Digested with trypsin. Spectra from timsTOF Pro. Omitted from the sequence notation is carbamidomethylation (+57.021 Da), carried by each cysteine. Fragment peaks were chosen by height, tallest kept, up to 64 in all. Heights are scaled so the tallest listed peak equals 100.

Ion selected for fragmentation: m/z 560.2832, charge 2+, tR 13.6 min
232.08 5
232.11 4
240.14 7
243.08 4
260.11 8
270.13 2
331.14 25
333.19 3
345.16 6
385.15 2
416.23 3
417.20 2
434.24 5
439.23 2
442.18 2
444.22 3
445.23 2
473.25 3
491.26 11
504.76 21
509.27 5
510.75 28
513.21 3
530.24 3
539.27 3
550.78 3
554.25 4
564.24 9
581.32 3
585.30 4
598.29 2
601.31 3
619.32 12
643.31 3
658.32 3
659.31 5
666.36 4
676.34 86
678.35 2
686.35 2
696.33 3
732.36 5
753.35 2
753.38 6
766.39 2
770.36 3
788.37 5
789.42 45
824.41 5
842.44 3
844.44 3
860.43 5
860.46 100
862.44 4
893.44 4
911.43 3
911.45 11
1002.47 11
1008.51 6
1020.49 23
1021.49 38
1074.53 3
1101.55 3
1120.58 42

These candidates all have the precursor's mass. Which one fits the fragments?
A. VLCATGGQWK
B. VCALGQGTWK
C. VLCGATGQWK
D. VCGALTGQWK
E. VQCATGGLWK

The answer is B.

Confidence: 0.99
Ions assigned: 232.08 (int(CA)); 232.11 (a2); 260.11 (b2); 331.14 (b3); 333.19 (y2); 345.16 (int(CAL)); 416.23 (y3-H2O); 434.24 (y3); 444.22 (b4); 473.25 (y4-H2O); 491.26 (y4); 510.75 (y9²⁺); 601.31 (y5-H2O); 619.32 (y5); 658.32 (y6-H2O); 659.31 (y6-NH3); 676.34 (y6); 770.36 (b8-NH3); 789.42 (y7); 842.44 (y8-H2O); 860.46 (y8); 1002.47 (y9-H2O); 1020.49 (y9)